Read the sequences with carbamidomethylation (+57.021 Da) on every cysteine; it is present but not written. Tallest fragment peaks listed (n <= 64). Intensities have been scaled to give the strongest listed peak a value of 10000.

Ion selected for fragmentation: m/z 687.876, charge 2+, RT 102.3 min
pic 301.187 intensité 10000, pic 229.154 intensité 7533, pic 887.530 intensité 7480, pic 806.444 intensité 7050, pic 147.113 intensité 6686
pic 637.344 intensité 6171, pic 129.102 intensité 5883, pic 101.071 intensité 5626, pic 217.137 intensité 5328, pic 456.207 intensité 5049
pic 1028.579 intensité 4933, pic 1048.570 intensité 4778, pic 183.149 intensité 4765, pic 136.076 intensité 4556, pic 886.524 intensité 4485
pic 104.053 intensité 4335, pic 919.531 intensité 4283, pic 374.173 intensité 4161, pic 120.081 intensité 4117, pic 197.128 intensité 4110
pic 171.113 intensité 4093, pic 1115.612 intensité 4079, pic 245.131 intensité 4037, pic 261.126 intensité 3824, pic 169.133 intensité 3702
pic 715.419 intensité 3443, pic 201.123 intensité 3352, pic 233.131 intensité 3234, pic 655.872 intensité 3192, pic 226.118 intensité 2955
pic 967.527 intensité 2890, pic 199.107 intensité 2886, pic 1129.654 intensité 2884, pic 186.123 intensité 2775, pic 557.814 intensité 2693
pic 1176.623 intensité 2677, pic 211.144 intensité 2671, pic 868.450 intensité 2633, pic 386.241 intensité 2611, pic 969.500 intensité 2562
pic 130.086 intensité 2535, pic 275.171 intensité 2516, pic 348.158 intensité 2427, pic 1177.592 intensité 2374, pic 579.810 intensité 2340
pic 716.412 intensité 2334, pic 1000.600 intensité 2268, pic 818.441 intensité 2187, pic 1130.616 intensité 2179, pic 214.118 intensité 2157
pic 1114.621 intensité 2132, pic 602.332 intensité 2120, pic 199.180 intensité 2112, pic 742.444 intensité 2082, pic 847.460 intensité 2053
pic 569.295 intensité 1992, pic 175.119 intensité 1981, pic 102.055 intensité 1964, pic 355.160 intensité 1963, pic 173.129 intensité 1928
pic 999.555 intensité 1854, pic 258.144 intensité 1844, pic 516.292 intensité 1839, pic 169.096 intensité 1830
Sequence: LSMTNILGMIPGK (prob. 90%)
PTMs: none
Elemental formula: C60H107N15O17S2
Calculated mass: 1373.7411 Da
Backbone bonds with an ion: 5 of 12
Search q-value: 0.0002
Measured neutral mass: 1373.737 Da
Residues the ladder does not order: L1-S2, M3-I6, G8-I10, P11-G12
Fragment ions: y1 (147.113), y3 (301.187), y6 (602.332), y7 (715.419), b2 (201.123), y1-H2O (129.102), y1-NH3 (130.086), y2-H2O (186.123), a2 (173.129), imm. M (104.053)
Looks chimeric with: M(ox)ISPLAFVDPAAK [z=2] - b2 (261.126), b3 (348.158), y4 (386.241), y8 (818.441), y10 (1028.579), y11 (1115.612)

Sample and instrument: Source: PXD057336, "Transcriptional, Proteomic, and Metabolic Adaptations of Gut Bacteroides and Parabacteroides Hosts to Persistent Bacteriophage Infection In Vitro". Cleavage enzyme: trypsin. Recorded with HCD fragmentation (instrument: Orbitrap Exploris 480).